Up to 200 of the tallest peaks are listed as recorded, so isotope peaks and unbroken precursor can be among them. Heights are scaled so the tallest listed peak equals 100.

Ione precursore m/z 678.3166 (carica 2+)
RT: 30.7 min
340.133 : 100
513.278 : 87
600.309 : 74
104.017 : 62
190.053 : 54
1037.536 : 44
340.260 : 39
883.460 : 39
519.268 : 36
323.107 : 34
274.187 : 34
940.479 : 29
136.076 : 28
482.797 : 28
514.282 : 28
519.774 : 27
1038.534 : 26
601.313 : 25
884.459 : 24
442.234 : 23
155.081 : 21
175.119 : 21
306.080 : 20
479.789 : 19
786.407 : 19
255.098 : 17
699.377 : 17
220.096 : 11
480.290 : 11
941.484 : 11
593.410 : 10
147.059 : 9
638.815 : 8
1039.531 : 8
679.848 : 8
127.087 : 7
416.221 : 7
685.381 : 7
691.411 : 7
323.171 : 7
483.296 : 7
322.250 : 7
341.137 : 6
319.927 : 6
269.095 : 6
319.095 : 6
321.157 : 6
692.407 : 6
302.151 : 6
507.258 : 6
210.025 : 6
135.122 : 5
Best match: (ac)-M(ox)EPGPSVSPGPSR [secure]
Mods: acetylation on the N-terminus and oxidation on M1
Elemental formula: C56H90N16O21S
Precursor mass error: -0.1 ppm
Share of listed intensity explained: 56%
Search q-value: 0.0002
Protein match: E3 ubiquitin-protein ligase TRIM35 (Trim35, Q8C006)
Position in protein: 1-13
Taxon: Mus musculus
Order not fixed by the main ion series: G10-S12
Interpreted peaks:
513.278  y5
600.309  y6
190.053  b1
1037.536  y11
883.460  y9
519.268  y11^2
940.479  y10
514.282  y5+i
519.774  y11^2+i
1038.534  y11+i
601.313  y6+i
884.459  y9+i
442.234  y9^2
155.081  internal PG
175.119  y1
786.407  y8
255.098  b2-CH4SO
699.377  y7
941.484  y10+i
1039.531  y11+2i
127.087  internal PG-CO
416.221  y4
319.095  b2

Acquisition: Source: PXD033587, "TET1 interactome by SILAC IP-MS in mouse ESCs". Source organism: Mus musculus. The digesting enzyme was trypsin. The instrument in this experiment was LTQ Orbitrap Velos; ions were fragmented by HCD.